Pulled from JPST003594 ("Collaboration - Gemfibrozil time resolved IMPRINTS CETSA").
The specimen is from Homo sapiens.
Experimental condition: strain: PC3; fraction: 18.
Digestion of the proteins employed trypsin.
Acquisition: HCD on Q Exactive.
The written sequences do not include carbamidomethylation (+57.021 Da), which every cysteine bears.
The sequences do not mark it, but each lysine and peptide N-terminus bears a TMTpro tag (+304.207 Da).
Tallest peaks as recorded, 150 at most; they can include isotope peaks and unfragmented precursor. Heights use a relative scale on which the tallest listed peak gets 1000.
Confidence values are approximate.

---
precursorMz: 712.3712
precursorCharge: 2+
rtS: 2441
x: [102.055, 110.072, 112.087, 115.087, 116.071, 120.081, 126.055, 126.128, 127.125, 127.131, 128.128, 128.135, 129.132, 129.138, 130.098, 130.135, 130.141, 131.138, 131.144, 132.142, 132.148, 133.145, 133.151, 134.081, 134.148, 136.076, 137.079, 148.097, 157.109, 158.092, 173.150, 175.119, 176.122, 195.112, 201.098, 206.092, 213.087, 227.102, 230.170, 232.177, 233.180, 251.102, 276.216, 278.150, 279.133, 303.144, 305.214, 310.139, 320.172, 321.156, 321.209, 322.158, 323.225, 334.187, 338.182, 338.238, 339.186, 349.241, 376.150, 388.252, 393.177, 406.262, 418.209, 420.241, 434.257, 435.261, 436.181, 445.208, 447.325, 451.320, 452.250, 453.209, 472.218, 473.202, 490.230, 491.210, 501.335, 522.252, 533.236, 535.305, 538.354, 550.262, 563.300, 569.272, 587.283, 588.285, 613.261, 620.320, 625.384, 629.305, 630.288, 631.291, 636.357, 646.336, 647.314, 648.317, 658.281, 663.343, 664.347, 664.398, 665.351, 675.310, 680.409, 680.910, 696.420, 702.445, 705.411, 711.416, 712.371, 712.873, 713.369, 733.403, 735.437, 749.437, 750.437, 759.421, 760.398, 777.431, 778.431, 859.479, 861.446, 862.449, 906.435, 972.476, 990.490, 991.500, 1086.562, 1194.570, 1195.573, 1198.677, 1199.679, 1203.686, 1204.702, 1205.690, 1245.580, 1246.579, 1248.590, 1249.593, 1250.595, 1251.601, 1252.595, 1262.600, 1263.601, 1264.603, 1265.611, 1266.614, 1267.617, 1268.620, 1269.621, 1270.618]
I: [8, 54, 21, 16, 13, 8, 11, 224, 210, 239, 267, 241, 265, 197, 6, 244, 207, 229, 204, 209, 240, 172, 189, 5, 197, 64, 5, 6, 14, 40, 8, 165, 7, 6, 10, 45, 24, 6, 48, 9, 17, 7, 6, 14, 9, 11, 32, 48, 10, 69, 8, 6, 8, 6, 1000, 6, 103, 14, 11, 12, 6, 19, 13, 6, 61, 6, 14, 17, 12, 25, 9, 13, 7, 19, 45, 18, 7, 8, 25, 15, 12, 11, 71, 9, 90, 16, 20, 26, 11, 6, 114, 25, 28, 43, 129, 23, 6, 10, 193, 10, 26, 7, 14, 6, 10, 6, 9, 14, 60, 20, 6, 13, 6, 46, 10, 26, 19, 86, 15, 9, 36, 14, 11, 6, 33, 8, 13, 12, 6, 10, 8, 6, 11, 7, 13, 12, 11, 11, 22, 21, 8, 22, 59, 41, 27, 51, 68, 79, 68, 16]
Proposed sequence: EETIPPDYR [99%]
Modified residues: only the fixed ones; Monoisotopic mass: 1422.7315 Da; Precursor mass error: -2.6 ppm; Share of listed intensity explained: 82%; Backbone bonds with an ion: 8 of 8; Species: Homo sapiens; Measured neutral mass: 1422.728 Da
Peak assignments: {"102.055": "imm E", "112.087": "imm R-NH3", "126.128": "reporter", "127.125": "reporter", "127.131": "reporter", "128.128": "reporter", "128.135": "reporter", "129.132": "reporter", "129.138": "reporter", "130.135": "reporter", "130.141": "reporter", "131.138": "reporter", "131.144": "reporter", "132.142": "reporter", "132.148": "reporter", "133.145": "reporter", "133.151": "reporter", "134.148": "reporter", "136.076": "imm Y", "137.079": "imm Y 13C", "157.109": "y1-H2O", "158.092": "y1-NH3", "175.119": "y1", "176.122": "y1 13C", "195.112": "internal-PP", "213.087": "internal-PD", "305.214": "tag ion", "310.139": "internal-PPD", "320.172": "y2-H2O", "321.156": "y2-NH3", "322.158": "y2-NH3 13C", "338.182": "y2", "339.186": "y2 13C", "376.150": "internal-PDY", "406.262": "a1", "434.257": "b1", "435.261": "b1 13C", "436.181": "y3-NH3", "453.209": "y3", "473.202": "internal-PPDY", "533.236": "y4-NH3", "535.305": "a2", "550.262": "y4", "563.300": "b2", "629.305": "y5-H2O", "630.288": "y5-NH3", "631.291": "y5-NH3 13C", "636.357": "a3", "646.336": "b3-H2O", "647.314": "y5", "648.317": "y5 13C", "664.347": "b3", "665.351": "b3 13C", "712.371": "parent^2+", "712.873": "parent^2+ 13C", "713.369": "parent^2+ 13C2", "749.437": "a4", "750.437": "a4 13C", "759.421": "b4-H2O", "760.398": "y6", "777.431": "b4", "778.431": "b4 13C", "861.446": "y7", "862.449": "y7 13C", "972.476": "y8-H2O", "990.490": "y8", "991.500": "y8 13C", "1086.562": "b7"}